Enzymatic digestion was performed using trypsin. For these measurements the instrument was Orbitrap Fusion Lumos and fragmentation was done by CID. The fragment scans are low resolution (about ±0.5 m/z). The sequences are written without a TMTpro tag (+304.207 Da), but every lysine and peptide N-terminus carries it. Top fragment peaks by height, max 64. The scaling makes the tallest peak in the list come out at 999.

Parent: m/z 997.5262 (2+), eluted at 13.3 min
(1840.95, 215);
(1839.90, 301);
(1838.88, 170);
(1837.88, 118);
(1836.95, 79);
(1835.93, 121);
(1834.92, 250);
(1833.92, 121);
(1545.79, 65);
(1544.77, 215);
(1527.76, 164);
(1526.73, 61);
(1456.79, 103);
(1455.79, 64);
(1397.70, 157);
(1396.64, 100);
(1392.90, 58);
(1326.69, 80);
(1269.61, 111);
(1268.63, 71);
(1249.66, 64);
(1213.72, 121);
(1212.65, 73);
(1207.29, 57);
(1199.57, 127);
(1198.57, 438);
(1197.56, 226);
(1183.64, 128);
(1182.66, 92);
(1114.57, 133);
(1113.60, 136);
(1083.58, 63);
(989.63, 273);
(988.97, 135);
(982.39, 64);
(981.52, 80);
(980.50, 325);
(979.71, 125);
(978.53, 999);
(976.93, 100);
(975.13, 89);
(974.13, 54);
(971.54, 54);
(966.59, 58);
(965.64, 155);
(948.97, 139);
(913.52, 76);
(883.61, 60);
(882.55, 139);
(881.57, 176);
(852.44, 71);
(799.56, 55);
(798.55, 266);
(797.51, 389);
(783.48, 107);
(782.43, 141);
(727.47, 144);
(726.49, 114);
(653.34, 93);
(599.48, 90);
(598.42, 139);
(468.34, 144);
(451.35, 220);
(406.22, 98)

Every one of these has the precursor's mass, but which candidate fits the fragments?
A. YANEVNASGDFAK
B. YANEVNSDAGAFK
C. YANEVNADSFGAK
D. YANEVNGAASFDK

B; YANEVNSDAGAFK. The b and y ions that match come to 9 for A, 15 for B, 11 for C and 9 for D.

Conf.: almost certain
Peak labels: y1 (451.35); y2 (598.42); y4 (726.49); y5 (797.51); y8 (1113.60); y9 (1212.65); y11 (1455.79); b1 (468.34); b3 (653.34); b4 (782.43); b5 (881.57); b8 (1197.56); b9 (1268.63); b11 (1396.64); b6-NH3 (978.53); b6-NH3 iso1 (979.71)